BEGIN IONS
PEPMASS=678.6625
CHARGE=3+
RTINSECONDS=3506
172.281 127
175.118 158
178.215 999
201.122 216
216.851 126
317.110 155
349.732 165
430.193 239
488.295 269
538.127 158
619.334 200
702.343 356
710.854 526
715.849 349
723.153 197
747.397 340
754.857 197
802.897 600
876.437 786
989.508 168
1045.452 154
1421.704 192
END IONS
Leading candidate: ISNDPSPGYNIEQMAK(+114.04)R - very strong, 99%
Formula: C85H136N26O30S
Mass error: +1.0 ppm
Bonds covered: 9 of 16
Protein: tRNA N6-adenosine threonylcarbamoyltransferase (OSGEP, Q9NPF4)
Protein positions: 170-186
Taxon: Homo sapiens
Neutral mass: 2032.966 Da
Labelled peaks: y(1) at 175.118, y(3) at 488.295, y(4) at 619.334, y(5) at 747.397, y(6) at 876.437, y(7) at 989.508, y(11)++ at 710.854, y(13)++ at 802.897, b(2) at 201.122, b(4) at 430.193, b(10) at 1045.452, y(11)-NH3++ at 702.343, int SND at 317.110

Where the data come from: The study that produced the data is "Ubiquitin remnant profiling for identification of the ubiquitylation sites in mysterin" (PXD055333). Species of origin: Homo sapiens. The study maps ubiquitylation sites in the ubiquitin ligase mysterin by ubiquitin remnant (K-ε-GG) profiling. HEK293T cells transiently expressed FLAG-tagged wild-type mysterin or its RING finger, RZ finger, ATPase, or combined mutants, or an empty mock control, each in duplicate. Experimental condition: strain: HEK293T; material: cells; genotype: mysterin RING finger mutant (H4014N) overexpression; extract: K-ε-GG ubiquitin remnant peptide enrichment. Cleaved with trypsin. Fragmentation was carried out by HCD, with Orbitrap Fusion Lumos as the instrument.